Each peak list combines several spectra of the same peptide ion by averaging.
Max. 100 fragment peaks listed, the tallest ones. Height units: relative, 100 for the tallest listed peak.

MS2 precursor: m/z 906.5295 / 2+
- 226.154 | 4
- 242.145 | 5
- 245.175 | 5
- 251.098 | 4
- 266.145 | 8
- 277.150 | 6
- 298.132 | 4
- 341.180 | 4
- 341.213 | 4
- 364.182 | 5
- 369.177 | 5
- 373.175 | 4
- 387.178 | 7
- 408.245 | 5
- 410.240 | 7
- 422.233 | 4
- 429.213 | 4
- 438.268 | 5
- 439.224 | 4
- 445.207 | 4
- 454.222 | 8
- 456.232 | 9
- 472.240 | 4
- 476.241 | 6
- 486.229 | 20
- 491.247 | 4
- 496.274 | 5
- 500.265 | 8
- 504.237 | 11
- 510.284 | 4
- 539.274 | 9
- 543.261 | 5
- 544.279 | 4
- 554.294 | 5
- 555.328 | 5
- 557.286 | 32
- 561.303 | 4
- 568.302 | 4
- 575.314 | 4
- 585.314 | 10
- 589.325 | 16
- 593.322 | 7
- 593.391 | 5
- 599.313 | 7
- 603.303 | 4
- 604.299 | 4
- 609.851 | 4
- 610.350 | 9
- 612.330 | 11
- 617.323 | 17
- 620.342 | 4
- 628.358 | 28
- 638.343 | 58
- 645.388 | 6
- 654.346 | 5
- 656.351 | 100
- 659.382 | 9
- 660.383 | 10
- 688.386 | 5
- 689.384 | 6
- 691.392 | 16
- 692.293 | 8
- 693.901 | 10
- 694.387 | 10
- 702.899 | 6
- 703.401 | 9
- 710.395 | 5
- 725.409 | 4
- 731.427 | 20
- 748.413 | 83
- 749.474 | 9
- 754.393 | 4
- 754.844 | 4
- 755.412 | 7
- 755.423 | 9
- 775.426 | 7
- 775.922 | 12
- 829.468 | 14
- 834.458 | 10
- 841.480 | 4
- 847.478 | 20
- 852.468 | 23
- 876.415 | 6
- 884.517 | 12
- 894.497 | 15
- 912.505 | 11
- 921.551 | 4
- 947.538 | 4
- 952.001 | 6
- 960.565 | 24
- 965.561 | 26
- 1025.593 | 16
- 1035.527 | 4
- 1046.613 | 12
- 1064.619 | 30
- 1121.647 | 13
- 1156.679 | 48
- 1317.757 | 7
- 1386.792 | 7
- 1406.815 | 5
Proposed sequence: ALGVDTVPVLVGPVSYLL
Probability: 0.99
Lower-ranked matches: none in contention
Formula: C86H142N18O24 | Explained intensity: 55% | Bond coverage: 11 of 17 | Order not shown by the fragments: A1-G3, P8-V9, P13-V14, Y16-L18
Assignments: 242.145 is b3, 251.098 is internal-SY, 277.150 is internal-YL, 341.180 is internal-GPVS, 341.213 is b4, 364.182 is internal-SYL, 408.245 is y3, 456.232 is b5, 539.274 is b6-H2O, 557.286 is b6, 628.358 is a7, 638.343 is b7-H2O, 656.351 is b7, 691.392 is y6, 748.413 is y7, 829.468 is y8-H2O, 834.458 is b9-H2O, 847.478 is y8, 852.468 is b9, 947.538 is b10-H2O, 960.565 is y9, 965.561 is b10, 1046.613 is b11-H2O, 1064.619 is b11, 1121.647 is b12, 1156.679 is y11, 1317.757 is b14, 1386.792 is b15-H2O

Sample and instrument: Biological source: Zea mays. Fragmentation mode: CID.